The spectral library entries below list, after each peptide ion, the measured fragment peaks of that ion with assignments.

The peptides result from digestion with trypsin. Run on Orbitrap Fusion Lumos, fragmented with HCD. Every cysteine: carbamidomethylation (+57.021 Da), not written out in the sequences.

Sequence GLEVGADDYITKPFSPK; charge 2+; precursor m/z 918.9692
127.040, 1022
129.103, 1546 y1-18
136.076, 1007 immonium Y
138.055, 1196
143.118, 7697 a2
145.050, 849
171.113, 7592 b2
175.120, 1419
181.061, 3103
198.088, 4188
201.124, 1142
204.087, 1155
244.166, 4093 y2
262.086, 2859
270.181, 1006
276.167, 917
283.178, 833
294.146, 1194
300.156, 8849 b3
311.172, 2449
331.198, 2211 y3
369.699, 2034
399.226, 888 b4
440.288, 964 internal ITKP
501.283, 1004
522.188, 1041
565.253, 829
575.321, 10000 y5
597.316, 1222
635.263, 993
703.419, 2058 y6
719.869, 2892 y13^2
738.393, 4277
769.402, 2956 y14^2
804.466, 4761 y7
824.950, 2223
833.925, 1308 y15^2
834.420, 1610 y15^2 iso1
875.442, 989
901.454, 853
902.452, 862
910.478, 1075
1023.537, 826
1024.042, 1553
1025.503, 1097
1079.047, 840
1079.532, 1305
1080.610, 3242 y9
1087.565, 1917
1088.066, 3103
1096.551, 1720
1120.556, 890
1138.106, 1720
1138.596, 3184
1170.601, 1105
1193.622, 3501
1195.625, 5462
1227.134, 1538
1294.676, 1344
1310.665, 3546 y11
1381.703, 2376 y12
1407.763, 1055
1438.726, 8593 y13
1537.803, 1931 y14
Match probability: 0.90

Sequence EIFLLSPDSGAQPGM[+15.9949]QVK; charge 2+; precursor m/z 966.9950
110.072, 1143
120.081, 4875 immonium F
129.103, 1349 y1-18
136.076, 1246
147.113, 816 y1
169.097, 854
175.119, 1627
178.295, 1191
178.315, 1243
201.123, 1062 internal LS
215.139, 3160 a2
225.124, 842 b2-18
233.165, 1788 internal IF-28
240.134, 870
243.134, 6480 b2
261.160, 2975 internal IF
300.121, 922 internal SPD
356.222, 1099
361.197, 1178
372.191, 2776 b3-18
374.244, 1829 y3
389.185, 788
390.203, 8336 b3
475.294, 1389 a4
477.236, 718
485.278, 1193 b4-18
503.287, 4480 b4
529.241, 1141 internal PGM[+15.9949]QV
556.234, 1261 internal PDSGAQ
570.341, 1244
590.319, 963
611.353, 5039 y6-64
616.295, 860
643.270, 890
657.331, 750
675.351, 10000 y6
722.388, 776
753.362, 733
786.385, 1113 y7-17
839.439, 6059
849.423, 822
874.438, 862 y8
885.121, 1380
931.465, 969 y9
937.497, 734
950.486, 808
954.503, 815 y10-64
958.522, 2502
959.011, 4582
1018.507, 1457 y10
1095.610, 5016
1122.635, 786
1128.585, 710
1133.525, 1199 y11
1166.583, 4717 y12-64
1230.583, 7941 y12
1240.603, 841 b12-18
1253.620, 3701 y13-64
1317.612, 5747 y13
1350.688, 1160
1364.712, 2451
1366.689, 1192 y14-64
1370.739, 721
1430.693, 1420 y14
Match probability: 0.98

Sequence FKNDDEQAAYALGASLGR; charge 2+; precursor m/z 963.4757
110.072, 699
120.081, 1160 immonium F
129.103, 9457
147.113, 883
159.113, 1163
175.120, 1353 y1
178.302, 1032
187.108, 789
204.135, 1536
216.135, 847
230.077, 717 internal ND
232.140, 1451 y2
244.129, 886
276.171, 3809 b2
319.162, 2623
385.170, 709
390.215, 1638 b3
403.183, 838
432.256, 2895 y4
442.193, 749
474.146, 895 internal NDDE
503.295, 887 y5
505.239, 1491 b4
545.198, 771
560.317, 6403 y6
599.378, 1303
616.272, 716
620.270, 2100 b5
644.260, 948
673.400, 4146 y7
731.302, 688 b6-18
744.438, 6473 y8
749.309, 1252 b6
777.862, 788
877.369, 1449 b7
889.940, 2576 y17^2
895.426, 1602
907.503, 8407 y9
931.407, 901
945.952, 716
946.467, 1018
948.406, 1372 b8
953.915, 815
954.454, 1811
954.974, 3965
955.460, 2088
978.541, 9424 y10
1019.449, 1604 b9
1049.577, 10000 y11
1160.611, 930 y12-17
1177.637, 5926 y12
1182.510, 1356 b10
1253.560, 1088
1283.722, 1382
1290.672, 1058
1306.680, 4918 y13
1310.600, 757
1328.604, 1291
1354.660, 1175
1366.623, 923 b12
1421.706, 3949 y14
1536.728, 3883 y15
1633.749, 1122 y16-17
1650.775, 8543 y16
Match probability: 0.99

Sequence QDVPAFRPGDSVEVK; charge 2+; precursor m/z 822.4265
129.103, 2735 y1-18
130.087, 2443 y1-17
147.113, 4709 y1
175.119, 1048
185.128, 735
198.087, 830
215.139, 971
216.098, 971 a2
226.083, 2365 b2-18
227.066, 1259 b2-17
228.171, 660 y2-18
243.134, 1236
244.093, 8960 b2
246.182, 5495 y2
284.197, 907
298.139, 790
304.162, 627
315.165, 722 a3
317.128, 1931
325.151, 1855 b3-18
326.132, 765 b3-17
343.162, 5205 b3
357.215, 1380 y3-18
375.224, 1156 y3
393.249, 620
430.212, 1685
528.760, 1361
530.256, 1542
561.327, 1820 y5
577.283, 1089
631.308, 1478
651.348, 3529 y12^2
690.836, 975 b13-18^2
700.883, 4306 y13^2
741.367, 2104
746.330, 745
813.421, 1732 precursor-18^2
813.917, 5654 precursor-17^2
830.425, 1231 y8
840.443, 947
927.471, 712
1028.520, 797
1056.514, 4248
1066.513, 770
1083.528, 2219 b10
1088.527, 1826
1127.589, 729
1153.539, 704 b11-17
1155.582, 3300
1173.590, 659
1204.636, 779 y11
1241.632, 1017 a12
1248.551, 1027
1252.591, 648 b12-17
1269.627, 1024 b12
1283.690, 748 y12-18
1284.668, 1098 y12-17
1301.690, 10000 y12
1370.668, 1171 a13
1381.649, 1708 b13-17
1398.668, 3596 b13
1400.703, 1601
1401.754, 673
1497.739, 943 b14
Match probability: 0.99

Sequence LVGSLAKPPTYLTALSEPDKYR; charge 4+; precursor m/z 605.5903
110.072, 1675
120.081, 2482
129.103, 4976
130.066, 1173
136.076, 3432 immonium Y
143.118, 697
147.113, 1041
159.092, 5937
175.120, 1320 y1
178.301, 802
185.165, 8665 a2
199.181, 1819
200.140, 1504 internal AK
201.124, 1021 internal SL
213.161, 2751 b2
216.098, 1349
240.135, 2158 internal GSL-18
249.161, 1098
258.146, 778 internal GSL
277.120, 683
329.184, 1376 internal GSLA
339.683, 923 y5^2
377.219, 796
466.281, 1009 y3
504.260, 758 y8^2
539.779, 669 y9^2
551.333, 3610
556.318, 943
584.309, 1651 y15^3
590.308, 1133 y10^2
597.311, 795
597.792, 789
628.327, 770
656.384, 803
673.878, 1410
678.360, 3733 y5
730.398, 682
736.402, 2318 y20^3
736.732, 3503 y20^3 iso1
744.403, 838
753.440, 1626
769.407, 776 y21^3
770.388, 773 y13-17^2
795.420, 1061
807.401, 1235 y6
812.360, 1075
822.478, 1046
827.426, 1168 y14^2
847.391, 674
866.953, 716 y15-18^2
867.450, 1349 y15-17^2
875.957, 10000 y15^2
894.434, 4356 y7
903.430, 948
911.420, 881
915.501, 1609
940.001, 1035 y16^2
960.950, 936
995.480, 673
996.488, 819
1007.520, 2312 y8
1010.557, 704
1078.557, 1651 y9
1179.601, 1838 y10
Match probability: 0.99

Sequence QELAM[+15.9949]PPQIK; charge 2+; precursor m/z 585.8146
110.072, 2063
120.080, 752
129.103, 10000 y1-18
130.087, 1742 y1-17
131.082, 638
136.076, 1171
147.113, 3230 y1
159.077, 978
175.120, 2571
178.296, 748
180.101, 729
183.150, 1088
186.124, 2443
195.076, 1036
197.165, 689
201.123, 750
204.134, 653
211.144, 595
212.104, 1108
212.140, 609
213.087, 864
215.139, 1267
226.119, 720
226.155, 654
230.113, 884 a2
240.098, 969 b2-18
242.186, 832 y2-18
243.134, 720
244.093, 825
244.166, 2642
258.109, 854 b2
260.196, 897 y2
341.183, 607
354.168, 1489 b3-17
358.211, 1265
425.204, 1475 b4-17
458.227, 704
485.307, 654 y4
530.263, 859
536.282, 721
545.311, 1008
576.812, 1381 precursor-18^2
577.322, 1177
582.363, 5854 y5
615.349, 2705
676.324, 602
699.406, 648
729.391, 596 y6
730.382, 1132
772.384, 908
800.441, 1240 y7
802.432, 1038
829.433, 799
854.493, 626
912.510, 743
927.524, 750
928.515, 1586
929.514, 3259
931.466, 1287
944.470, 716
961.468, 759
1042.604, 1945
1043.590, 612
1071.562, 1081
Match probability: 0.99